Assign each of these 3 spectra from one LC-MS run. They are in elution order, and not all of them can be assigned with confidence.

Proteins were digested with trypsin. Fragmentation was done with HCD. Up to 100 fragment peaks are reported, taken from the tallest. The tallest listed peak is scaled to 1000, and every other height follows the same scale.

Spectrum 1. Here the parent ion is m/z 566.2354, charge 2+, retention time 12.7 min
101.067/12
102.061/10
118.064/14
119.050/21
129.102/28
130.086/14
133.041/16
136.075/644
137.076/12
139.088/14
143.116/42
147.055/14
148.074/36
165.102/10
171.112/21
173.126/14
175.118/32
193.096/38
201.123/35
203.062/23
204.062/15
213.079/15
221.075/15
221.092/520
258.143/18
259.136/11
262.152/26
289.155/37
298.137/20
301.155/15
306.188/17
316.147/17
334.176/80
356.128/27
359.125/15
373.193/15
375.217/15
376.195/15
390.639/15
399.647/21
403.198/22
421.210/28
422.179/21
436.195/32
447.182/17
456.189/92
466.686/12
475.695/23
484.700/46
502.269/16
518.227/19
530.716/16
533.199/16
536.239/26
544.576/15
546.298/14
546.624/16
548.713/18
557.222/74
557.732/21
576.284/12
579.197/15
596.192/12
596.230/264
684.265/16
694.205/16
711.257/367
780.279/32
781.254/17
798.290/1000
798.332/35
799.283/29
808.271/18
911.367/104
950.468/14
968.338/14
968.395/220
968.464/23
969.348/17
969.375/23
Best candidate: YGLSDC[+57.0215]C[+71.0371]SR [75%]
Fragment annotation:
| m/z | ion |
|---|---|
| 136.075 | Imm-Y |
| 143.116 | int GL-CO |
| 171.112 | int GL |
| 175.118 | y(1) |
| 193.096 | a(2) |
| 201.123 | int LS |
| 221.092 | b(2) |
| 258.143 | int GLS |
| 262.152 | y(2) |
| 334.176 | b(3) |
| 356.128 | y(5)++ |
| 390.639 | y(6)-H2O++ |
| 399.647 | y(6)++ |
| 403.198 | b(4)-H2O |
| 421.210 | b(4) |
| 436.195 | y(3) |
| 447.182 | y(7)-H2O++ |
| 456.189 | y(7)++ |
| 475.695 | y(8)-H2O++ |
| 484.700 | y(8)++ |
| 518.227 | b(5)-H2O |
| 536.239 | b(5) |
| 557.222 | p-H2O++ |
| 579.197 | y(4)-NH3 |
| 596.230 | y(4) |
| 711.257 | y(5) |
| 780.279 | y(6)-H2O |
| 781.254 | y(6)-NH3 |
| 798.290 | y(6) |
| 911.367 | y(7) |
| 968.395 | y(8) |

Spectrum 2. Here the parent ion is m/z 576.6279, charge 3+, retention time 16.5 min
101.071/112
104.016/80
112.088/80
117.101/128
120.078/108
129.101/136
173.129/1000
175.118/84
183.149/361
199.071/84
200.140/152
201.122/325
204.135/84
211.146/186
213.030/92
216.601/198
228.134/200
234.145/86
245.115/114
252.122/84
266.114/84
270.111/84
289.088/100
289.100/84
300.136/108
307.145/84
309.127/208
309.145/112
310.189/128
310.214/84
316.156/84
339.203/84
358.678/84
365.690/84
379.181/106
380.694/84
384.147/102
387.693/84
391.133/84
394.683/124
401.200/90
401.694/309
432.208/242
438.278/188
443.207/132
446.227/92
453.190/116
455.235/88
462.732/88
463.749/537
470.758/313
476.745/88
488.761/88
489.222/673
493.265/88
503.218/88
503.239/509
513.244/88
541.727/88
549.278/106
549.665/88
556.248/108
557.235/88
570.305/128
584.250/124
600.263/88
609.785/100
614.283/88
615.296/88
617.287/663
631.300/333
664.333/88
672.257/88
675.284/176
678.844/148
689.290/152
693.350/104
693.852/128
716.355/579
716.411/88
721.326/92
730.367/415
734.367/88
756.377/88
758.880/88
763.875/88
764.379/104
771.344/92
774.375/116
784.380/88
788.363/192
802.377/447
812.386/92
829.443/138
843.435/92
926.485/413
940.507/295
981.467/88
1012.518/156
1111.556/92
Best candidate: TVEAC[+57.0215]NLPIVQGPC[+71.0371]R [70%]
Fragment annotation:
| m/z | ion |
|---|---|
| 101.071 | Imm-Q |
| 112.088 | Imm-R-NH3 |
| 173.129 | a(2) |
| 175.118 | y(1) |
| 201.122 | b(2) |
| 252.122 | y(4)++ |
| 310.214 | int PIV |
| 316.156 | y(5)++ |
| 365.690 | y(6)++ |
| 401.200 | b(4) |
| 446.227 | y(3) |
| 470.758 | y(8)++ |
| 503.239 | y(4) |
| 614.283 | y(5)-NH3 |
| 631.300 | y(5) |
| 664.333 | y(11)++ |
| 675.284 | b(6) |
| 730.367 | y(6) |
| 764.379 | y(13)++ |
| 771.344 | b(7)-NH3 |
| 788.363 | b(7) |
| 843.435 | y(7) |
| 940.507 | y(8) |
| 981.467 | b(9)-NH3 |

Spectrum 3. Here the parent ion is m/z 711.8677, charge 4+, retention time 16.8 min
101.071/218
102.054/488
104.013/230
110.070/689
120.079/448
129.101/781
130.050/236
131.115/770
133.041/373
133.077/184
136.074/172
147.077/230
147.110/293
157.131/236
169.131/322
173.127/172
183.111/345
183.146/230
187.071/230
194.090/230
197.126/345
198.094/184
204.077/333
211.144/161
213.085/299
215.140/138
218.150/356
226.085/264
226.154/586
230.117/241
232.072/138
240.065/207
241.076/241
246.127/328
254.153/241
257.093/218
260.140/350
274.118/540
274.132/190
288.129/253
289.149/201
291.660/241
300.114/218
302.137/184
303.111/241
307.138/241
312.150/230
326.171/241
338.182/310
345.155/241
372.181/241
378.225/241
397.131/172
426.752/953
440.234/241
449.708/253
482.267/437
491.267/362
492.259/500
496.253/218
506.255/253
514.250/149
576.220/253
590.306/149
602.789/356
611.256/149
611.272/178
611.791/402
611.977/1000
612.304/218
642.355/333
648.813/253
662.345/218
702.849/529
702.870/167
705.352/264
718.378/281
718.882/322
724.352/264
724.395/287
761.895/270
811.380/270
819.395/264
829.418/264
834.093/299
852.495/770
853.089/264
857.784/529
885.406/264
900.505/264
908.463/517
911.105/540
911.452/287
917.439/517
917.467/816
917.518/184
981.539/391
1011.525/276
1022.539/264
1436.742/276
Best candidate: LC[+57.0215]AGC[+71.0371]PKPIPVDSPDLEEPLSHSIAK [70%]
Fragment annotation:
| m/z | ion |
|---|---|
| 102.054 | Imm-E |
| 110.070 | Imm-H |
| 129.101 | y(1)-H2O |
| 133.041 | Imm-C(cam) |
| 147.110 | y(1) |
| 218.150 | y(2) |
| 246.127 | a(2) |
| 274.118 | b(2) |
| 303.111 | int AGC[+71.0371] |
| 326.171 | int PDL |
| 338.182 | int LSH |
| 345.155 | b(3) |
| 378.225 | y(7)++ |
| 426.752 | y(8)++ |
| 482.267 | y(9)-H2O++ |
| 491.267 | y(9)++ |
| 506.255 | b(9)++ |
| 576.220 | b(5) |
| 611.977 | y(17)+++ |
| 642.355 | y(6) |
| 705.352 | b(13)++ |
| 718.378 | y(13)++ |
| 718.882 | y(13)++ isotope |
| 761.895 | y(14)++ |
| 811.380 | b(15)++ |
| 819.395 | y(15)++ |
| 834.093 | y(23)+++ |
| 852.495 | y(8) |
| 857.784 | y(24)+++ |
| 908.463 | y(17)-H2O++ |
| 911.105 | y(25)+++ |
| 917.467 | y(17)++ |
| 981.539 | y(9) |
| 1011.525 | b(9) |
| 1022.539 | y(19)++ |